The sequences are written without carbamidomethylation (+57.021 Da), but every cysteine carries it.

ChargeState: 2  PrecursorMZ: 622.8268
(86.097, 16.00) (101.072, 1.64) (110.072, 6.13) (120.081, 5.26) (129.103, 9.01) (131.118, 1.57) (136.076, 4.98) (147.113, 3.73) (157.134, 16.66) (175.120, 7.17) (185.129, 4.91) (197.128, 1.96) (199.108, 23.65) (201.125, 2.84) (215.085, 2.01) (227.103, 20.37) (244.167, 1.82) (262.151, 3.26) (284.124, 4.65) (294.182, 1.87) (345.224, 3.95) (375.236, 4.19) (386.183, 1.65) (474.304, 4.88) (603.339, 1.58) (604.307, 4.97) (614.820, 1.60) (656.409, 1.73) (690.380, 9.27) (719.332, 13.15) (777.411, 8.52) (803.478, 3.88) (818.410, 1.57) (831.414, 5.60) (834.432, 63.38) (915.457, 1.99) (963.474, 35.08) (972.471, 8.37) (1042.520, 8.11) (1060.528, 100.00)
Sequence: ALPEGSSEVLSR, very strong
PTMs: none
Error: -1.4 ppm
Share of listed intensity explained: 79%
Cleavages seen: 9 of 11
Observed mass: 1243.639 Da
Residues the ladder does not order: A1-L2, S7-E8
Labelled peaks:
(86.097, 16.00)(Imm-L/I) (101.072, 1.64)(n/a) (110.072, 6.13)(n/a) (120.081, 5.26)(n/a) (129.103, 9.01)(n/a) (131.118, 1.57)(n/a) (136.076, 4.98)(n/a) (147.113, 3.73)(n/a) (157.134, 16.66)(a2) (175.120, 7.17)(y1) (185.129, 4.91)(b2) (197.128, 1.96)(n/a) (199.108, 23.65)(PE-CO internal) (201.125, 2.84)(LS internal) (215.085, 2.01)(n/a) (227.103, 20.37)(PE internal) (244.167, 1.82)(n/a) (262.151, 3.26)(y2) (284.124, 4.65)(PEG internal) (294.182, 1.87)(n/a) (345.224, 3.95)(n/a) (375.236, 4.19)(y3) (386.183, 1.65)(n/a) (474.304, 4.88)(y4) (603.339, 1.58)(n/a) (604.307, 4.97)(n/a) (614.820, 1.60)(n/a) (656.409, 1.73)(n/a) (690.380, 9.27)(y6) (719.332, 13.15)(n/a) (777.411, 8.52)(y7) (803.478, 3.88)(n/a) (818.410, 1.57)(n/a) (831.414, 5.60)(n/a) (834.432, 63.38)(y8) (915.457, 1.99)(n/a) (963.474, 35.08)(y9) (972.471, 8.37)(n/a) (1042.520, 8.11)(y10-H2O) (1060.528, 100.00)(y10)

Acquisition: The sample was obtained from Verticillium dahliae JR2. Sample conditions: strain: JR2; material: mycelium; medium: potato dextrose medium; time: 72 h growth; extract: GFP-Trap affinity pull-down. Protease: trypsin. The instrument used was Q Exactive HF. Fragment peaks have been charge-reduced to 1+ wherever their charge could be determined.